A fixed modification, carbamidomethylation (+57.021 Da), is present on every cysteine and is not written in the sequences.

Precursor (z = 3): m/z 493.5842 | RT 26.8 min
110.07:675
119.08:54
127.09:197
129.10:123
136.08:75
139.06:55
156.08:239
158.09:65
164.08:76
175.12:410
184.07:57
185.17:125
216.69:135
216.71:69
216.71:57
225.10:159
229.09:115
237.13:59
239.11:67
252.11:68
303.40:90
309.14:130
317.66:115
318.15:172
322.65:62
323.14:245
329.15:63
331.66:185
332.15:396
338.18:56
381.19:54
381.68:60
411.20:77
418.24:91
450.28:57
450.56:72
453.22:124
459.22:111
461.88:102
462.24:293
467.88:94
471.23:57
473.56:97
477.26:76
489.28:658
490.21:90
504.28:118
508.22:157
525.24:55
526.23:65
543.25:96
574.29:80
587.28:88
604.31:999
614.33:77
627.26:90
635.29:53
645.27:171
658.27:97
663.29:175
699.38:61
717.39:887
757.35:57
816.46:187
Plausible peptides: {"N(deam)HTATHVIN(deam)AAATR": "50%", "another sequence or form": "50%"}
Observed mass: 1477.731 Da
Identified fragments: 175.12 (y1) | 418.24 (y4) | 489.28 (y5) | 604.31 (y6) | 717.39 (y7) | 816.46 (y8) | 477.26 (y9++) | 526.23 (b5) | 663.29 (b6) | 332.15 (b6++) | 381.68 (b7++) | 158.09 (y1-NH3) | 587.28 (y6-NH3) | 699.38 (y7-H2O) | 508.22 (b5-H2O) | 645.27 (b6-H2O) | 323.14 (b6-H2O++) | 225.10 (a2) | 635.29 (a6) | 237.13 (int HV) | 239.11 (int HT) | 329.15 (int N(deam)AAA) | 338.18 (int THV) | 411.20 (int HTAT) | 110.07 (imm(H))

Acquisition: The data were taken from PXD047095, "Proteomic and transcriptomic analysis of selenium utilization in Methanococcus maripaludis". organism=Methanococcus maripaludis. Cell pellets lysed in urea/thiourea, reduced with DTT, alkylated with iodoacetamide, trypsin digested, ZipTip C18 desalted; nanoLC on Acclaim PepMap C18 with label-free DDA on a Q Exactive HF via NanoMate. Sample details: strain: JJ (DSM 2067); genome: CP026606; material: cells; medium: McSe medium. The digestion used trypsin. The method of fragmentation was HCD.